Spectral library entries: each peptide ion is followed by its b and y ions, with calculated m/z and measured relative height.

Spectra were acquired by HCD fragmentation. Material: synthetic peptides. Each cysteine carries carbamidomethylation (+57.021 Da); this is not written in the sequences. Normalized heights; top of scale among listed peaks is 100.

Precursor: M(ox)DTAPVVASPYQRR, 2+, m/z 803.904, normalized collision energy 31
175.119 8 y1
263.070 7 b2
331.220 1 y2
364.117 5 b3
435.154 4 b4
488.770 1 y8 2+
586.830 18 y10 2+
622.342 7 y4
622.349 7 y11 2+
631.276 1 b6
672.873 100 y12 2+
719.395 1 y5
730.386 5 y13 2+
806.427 4 y6
877.464 4 y7
1172.653 7 y10

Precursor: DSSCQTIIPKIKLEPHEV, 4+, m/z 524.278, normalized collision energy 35
118.086 40 y1
203.066 21 b2
247.129 3 y2
384.188 9 y3
397.236 9 y10 3+
426.235 4 y7 2+
481.241 41 y4
482.777 5 y8 2+
546.824 9 y9 2+
595.351 100 y10 2+
602.338 7 y15 3+
631.349 6 y16 3+
651.893 20 y11 2+
679.235 5 b6
708.435 7 y12 2+
723.367 10 y6
758.958 14 y13 2+
822.988 8 y14 2+
851.462 10 y7
964.546 12 y8
1092.641 3 y9
1189.694 12 y10

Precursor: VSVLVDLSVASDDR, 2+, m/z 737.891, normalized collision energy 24
175.119 5 y1
187.108 9 b2
286.176 26 b3
290.146 8 y2
399.260 48 b4
405.173 8 y3
492.205 28 y4
498.329 25 b5
538.765 1 y10 2+
563.242 45 y5
613.356 11 b6
644.841 9 y12 2+
662.310 27 y6
688.357 3 y13 2+
726.440 11 b7
749.342 63 y7
813.472 5 b8
862.427 23 y8
912.540 2 b9
977.453 100 y9
983.577 5 b10
1076.522 68 y10
1189.606 31 y11
1288.674 5 y12